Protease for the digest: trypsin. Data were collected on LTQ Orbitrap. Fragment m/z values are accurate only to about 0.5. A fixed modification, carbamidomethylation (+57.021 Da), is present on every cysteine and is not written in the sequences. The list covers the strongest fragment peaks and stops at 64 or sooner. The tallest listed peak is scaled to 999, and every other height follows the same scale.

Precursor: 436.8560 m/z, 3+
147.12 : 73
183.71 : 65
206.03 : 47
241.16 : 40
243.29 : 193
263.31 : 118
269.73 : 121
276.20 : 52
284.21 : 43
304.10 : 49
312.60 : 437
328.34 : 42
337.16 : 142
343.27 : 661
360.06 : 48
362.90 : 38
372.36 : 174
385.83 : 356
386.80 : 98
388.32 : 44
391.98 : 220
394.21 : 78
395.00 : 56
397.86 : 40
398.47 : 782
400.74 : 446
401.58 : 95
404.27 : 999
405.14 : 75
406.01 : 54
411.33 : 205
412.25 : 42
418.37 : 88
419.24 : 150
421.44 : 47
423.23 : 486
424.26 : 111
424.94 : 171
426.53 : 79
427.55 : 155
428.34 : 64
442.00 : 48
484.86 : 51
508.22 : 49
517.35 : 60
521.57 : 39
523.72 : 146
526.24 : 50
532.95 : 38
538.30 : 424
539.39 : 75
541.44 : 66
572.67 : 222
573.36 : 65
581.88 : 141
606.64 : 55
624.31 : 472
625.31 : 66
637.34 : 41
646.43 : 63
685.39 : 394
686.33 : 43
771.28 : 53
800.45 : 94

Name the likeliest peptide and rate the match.
KNS[Phospho]VDFDFEK
Conf.: 99%
Other candidates: n/a

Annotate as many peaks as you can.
{"404.27": "precursor-H3PO4³⁺", "343.27": "y5²⁺", "423.23": "y3", "624.31": "b5", "400.74": "y6²⁺", "312.60": "b5²⁺", "538.30": "y4", "685.39": "y5", "391.98": "y6-H2O²⁺", "411.33": "b4-H3PO4", "243.29": "b2", "337.16": "b6-H3PO4²⁺", "581.88": "b9²⁺ or y9-H2O²⁺", "269.73": "y4²⁺", "424.26": "y3 iso1", "800.45": "y6", "539.39": "y4 iso1", "147.12": "y1", "625.31": "b5 iso1", "517.35": "b8²⁺", "771.28": "b6", "276.20": "y2", "484.86": "y8-H3PO4²⁺", "526.24": "b5-H3PO4", "686.33": "y5 iso1", "412.25": "b4-H3PO4 iso1", "532.95": "b9-H3PO4²⁺"}

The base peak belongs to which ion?
What appears at m/z 404.27 is precursor-H3PO4³⁺, namely the whole peptide after loss of phosphoric acid.

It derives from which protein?
Protein IQ-DOMAIN 5 (IQD5, F4J061), residues 40 to 49 (not unique: other genes encoding it, 1).

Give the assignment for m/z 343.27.
m/z: 343.27 | Ion: y5²⁺ | Description: the last 5 residues (FDFEK), charge 2+